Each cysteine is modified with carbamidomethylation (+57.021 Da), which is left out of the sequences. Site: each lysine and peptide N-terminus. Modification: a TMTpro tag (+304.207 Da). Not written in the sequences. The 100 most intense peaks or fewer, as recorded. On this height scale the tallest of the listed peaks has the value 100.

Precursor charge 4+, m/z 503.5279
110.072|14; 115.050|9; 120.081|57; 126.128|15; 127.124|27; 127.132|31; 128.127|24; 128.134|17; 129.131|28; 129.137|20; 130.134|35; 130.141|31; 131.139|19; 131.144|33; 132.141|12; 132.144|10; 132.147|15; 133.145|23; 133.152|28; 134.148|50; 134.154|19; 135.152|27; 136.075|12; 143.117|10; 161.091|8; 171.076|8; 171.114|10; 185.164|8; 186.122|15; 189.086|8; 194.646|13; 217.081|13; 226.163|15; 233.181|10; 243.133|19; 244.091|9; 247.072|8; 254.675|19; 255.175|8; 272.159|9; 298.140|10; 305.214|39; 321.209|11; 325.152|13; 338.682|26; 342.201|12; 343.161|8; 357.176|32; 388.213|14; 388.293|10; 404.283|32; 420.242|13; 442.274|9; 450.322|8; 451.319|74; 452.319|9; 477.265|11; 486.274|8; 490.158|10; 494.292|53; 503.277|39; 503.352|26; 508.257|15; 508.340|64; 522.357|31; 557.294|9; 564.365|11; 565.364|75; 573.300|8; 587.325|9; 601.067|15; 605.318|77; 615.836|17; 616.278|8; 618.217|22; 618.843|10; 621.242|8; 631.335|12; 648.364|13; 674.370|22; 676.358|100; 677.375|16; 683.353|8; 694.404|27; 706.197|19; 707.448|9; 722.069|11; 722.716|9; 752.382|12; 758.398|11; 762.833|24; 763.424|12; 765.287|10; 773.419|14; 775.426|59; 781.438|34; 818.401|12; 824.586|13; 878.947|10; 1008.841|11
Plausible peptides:
  DGQAVLENVSEGGK 99%
Formula: C73[13C]14H145N19[15N]4O30 | Calculated monoisotopic mass: 2010.0879 Da | Precursor error: -2.7 ppm | Bond coverage: 10 of 13 | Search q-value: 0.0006 | Source protein: N-acylglucosamine 2-epimerase (RENBP, P51606) | Organism: Homo sapiens | Measured neutral mass: 2010.082 Da | Order not fixed by the main ion series: L6-V9
Identified fragments: 451.319 [y1] | 226.163 [y1(2+)] | 508.340 [y2] | 254.675 [y2(2+)] | 565.364 [y3] | 694.404 [y4] | 781.438 [y5] | 618.843 [y9(2+)] | 420.242 [b1] | 477.265 [b2] | 605.318 [b3] | 676.358 [b4] | 775.426 [b5] | 677.375 [y4-NH3] | 763.424 [y5-H2O] | 758.398 [b5-NH3] | 648.364 [a4] | 244.091 [int. EGG] | 325.152 [int. ENV-H2O] | 342.201 [int. VLE] | 343.161 [int. ENV] | 357.176 [int. LEN] | 305.214 [cleaved tag] | 126.128 [tag reporter] | 127.124 [tag reporter] | 127.132 [tag reporter] | 128.127 [tag reporter] | 128.134 [tag reporter] | 129.131 [tag reporter] | 129.137 [tag reporter] | 130.134 [tag reporter] | 130.141 [tag reporter] | 131.139 [tag reporter] | 131.144 [tag reporter] | 132.141 [tag reporter] | 132.144 [tag reporter] | 132.147 [tag reporter] | 133.145 [tag reporter] | 133.152 [tag reporter] | 134.148 [tag reporter] | 134.154 [tag reporter] | 135.152 [tag reporter] | 255.175 [y2(2+) M+1] | 452.319 [y1 M+1]

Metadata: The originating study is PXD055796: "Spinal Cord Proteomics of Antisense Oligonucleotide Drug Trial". This one is from Homo sapiens. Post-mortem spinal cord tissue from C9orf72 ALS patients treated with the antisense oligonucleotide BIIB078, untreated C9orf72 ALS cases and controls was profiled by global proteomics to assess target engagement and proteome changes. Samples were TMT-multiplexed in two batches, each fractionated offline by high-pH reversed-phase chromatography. Sample conditions: run type: fraction series; material: spinal cord tissue; extract: high-pH reversed-phase peptide fraction; fraction: 55. Proteolysis: trypsin. Note that the data were acquired on Orbitrap Astral with HCD fragmentation.